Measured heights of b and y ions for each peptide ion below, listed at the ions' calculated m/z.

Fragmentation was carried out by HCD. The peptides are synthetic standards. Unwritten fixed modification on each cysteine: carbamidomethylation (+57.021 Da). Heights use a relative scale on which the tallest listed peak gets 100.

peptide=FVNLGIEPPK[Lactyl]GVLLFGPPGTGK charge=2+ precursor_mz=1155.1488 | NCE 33
1536.878/100[y15] 556.309/62[y6] 613.330/53[y7] 361.187/51[b3]
768.943/48[y15++] 760.399/27[y8] 986.567/19[y10] 247.144/19[b2]
873.483/17[y9] 1439.826/16[y14] 1142.657/15[y12] 531.293/14[b5]
459.256/13[y5] 1665.921/10[y16] 644.377/8[b6] 1085.635/6[y11]
720.417/6[y14++] 1342.773/6[y13] 773.419/5[b7] 474.271/5[b4]
1836.027/5[y18] 204.134/4[y2] 1053.585/3[b20++] 305.182/3[y3]
147.113/2[y1]

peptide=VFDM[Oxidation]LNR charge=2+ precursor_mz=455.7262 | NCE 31
664.308/100[y5] 811.377/47[y6] 549.281/23[y4] 406.192/20[y6++]
247.144/20[b2] 402.246/17[y3] 175.119/14[y1] 289.162/13[y2]
362.171/7[b3] 332.658/4[y5++] 275.144/3[y4++] 622.291/1[b5]
509.206/1[b4] 736.333/1[b6]

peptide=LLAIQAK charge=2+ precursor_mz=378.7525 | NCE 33
530.330/100[y5] 218.150/44[y2] 346.208/39[y3] 643.414/32[y6]
147.113/28[y1] 459.293/26[y4] 227.175/26[b2] 298.213/8[b3]

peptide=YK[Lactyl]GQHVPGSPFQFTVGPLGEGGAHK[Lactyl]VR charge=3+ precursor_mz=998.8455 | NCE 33
1249.665/100[y12] 785.394/73[b6] 1192.643/52[y11] 982.506/41[y9]
796.442/31[y7] 596.825/24[y11++] 1348.733/24[y13] 1026.500/23[b9]
625.336/20[y12++] 1449.781/18[y14] 686.326/17[b5] 175.119/15[y1]
925.485/12[y8] 699.844/12[b12++] 1105.571/11[y21++] 491.757/11[y9++]
1270.621/11[b11] 611.362/10[y4] 364.187/8[b2] 1095.591/8[y10]
1398.680/7[b12] 1596.849/7[y15] 474.303/6[y3] 739.421/6[y6]
635.814/5[b11++] 674.870/5[y13++] 562.280/5[b10++] 513.754/4[b9++]
548.299/4[y10++] 274.187/4[y2] 682.399/4[y5] 549.267/4[b4]
939.468/4[b8] 398.725/4[y7++] 1802.886/4[b16] 306.185/4[y4++]

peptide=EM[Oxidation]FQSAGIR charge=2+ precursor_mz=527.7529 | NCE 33
778.421/100[y7] 503.294/92[y5] 631.352/52[y6] 175.119/48[y1]
416.262/24[y4] 345.224/21[y3] 288.203/20[y2] 277.085/15[b2]

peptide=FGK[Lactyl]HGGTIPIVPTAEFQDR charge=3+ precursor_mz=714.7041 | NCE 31
963.453/100[y8] 482.230/44[y8++] 870.447/34[b8] 1080.584/21[b10]
484.253/20[b9++] 765.353/20[y6] 866.400/19[y7] 175.119/16[y1]
565.273/15[y4] 1179.652/10[b11] 694.315/7[y5] 757.363/7[b7]
1062.521/7[y9] 531.764/6[y9++] 542.272/4[b4] 435.727/4[b8++]
418.204/3[y3] 290.146/3[y2] 540.795/2[b10++] 590.330/2[b11++]
599.294/2[b5] 1272.658/2[y11] 967.500/2[b9] 1175.605/2[y10]
405.213/2[b3] 636.833/1[y11++] 969.508/1[y17++] 379.185/1[b7++]
656.315/1[b6] 283.140/1[y4++] 383.180/1[y6++] 869.450/1[y16++]
433.704/1[y7++]